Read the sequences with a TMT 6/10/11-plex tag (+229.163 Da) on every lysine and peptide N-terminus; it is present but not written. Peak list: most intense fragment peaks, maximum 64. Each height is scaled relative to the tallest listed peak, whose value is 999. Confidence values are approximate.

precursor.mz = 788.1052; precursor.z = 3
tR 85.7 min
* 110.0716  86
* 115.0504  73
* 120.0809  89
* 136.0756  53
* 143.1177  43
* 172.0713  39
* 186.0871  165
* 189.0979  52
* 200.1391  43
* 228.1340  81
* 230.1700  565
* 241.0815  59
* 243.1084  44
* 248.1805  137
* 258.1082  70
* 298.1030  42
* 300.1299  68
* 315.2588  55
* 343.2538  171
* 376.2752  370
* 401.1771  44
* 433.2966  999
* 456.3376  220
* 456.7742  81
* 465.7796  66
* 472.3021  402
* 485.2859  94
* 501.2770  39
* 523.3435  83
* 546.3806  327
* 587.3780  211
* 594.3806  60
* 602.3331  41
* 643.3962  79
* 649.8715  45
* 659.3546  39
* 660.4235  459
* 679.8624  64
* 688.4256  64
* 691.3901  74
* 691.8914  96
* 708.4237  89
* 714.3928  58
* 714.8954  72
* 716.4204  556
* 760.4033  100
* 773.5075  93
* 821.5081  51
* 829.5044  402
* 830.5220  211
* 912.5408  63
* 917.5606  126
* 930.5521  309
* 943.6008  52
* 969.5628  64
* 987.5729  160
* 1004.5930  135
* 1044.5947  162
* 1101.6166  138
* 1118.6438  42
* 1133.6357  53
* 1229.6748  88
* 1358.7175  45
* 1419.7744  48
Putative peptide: LIMELTGGGQESSGLNLGK
Posterior probability: 99%
Modifications: only the fixed ones
Formula: C96[13C]8H178N24[15N]2O33S
Explained intensity: 75%
Bonds covered: 18 of 18
From protein: Myozenin 1 (MYOZ1, F6YGN8)
Protein positions: 18-36
Protein's organism: Equus caballus
Residues whose order the peaks leave open: none
What each peak is: 376.2752 y1; 433.2966 y2; 546.3806 y3; 660.4235 y4; 773.5075 y5; 830.5220 y6; 917.5606 y7; 1004.5930 y8; 1133.6357 y9; 343.2538 b1; 456.3376 b2; 587.3780 b3; 716.4204 b4; 829.5044 b5; 930.5521 b6; 987.5729 b7; 1044.5947 b8; 1101.6166 b9; 1229.6748 b10; 1358.7175 b11; 643.3962 y4-17; 679.8624 y12-17^2+; 912.5408 b6-18; 969.5628 b7-18; 315.2588 a1; 688.4256 a4; 115.0504 int GG; 172.0713 int GGG; 186.0871 int GQ; 200.1391 int LN-28; 228.1340 int LN; 243.1084 int GGQ; 258.1082 int QE; 300.1299 int GGGQ; 230.1700 tag ion

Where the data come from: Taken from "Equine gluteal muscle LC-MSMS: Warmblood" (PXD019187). Species of origin: Equus caballus. Protease: trypsin. Spectrometer: Q Exactive HF.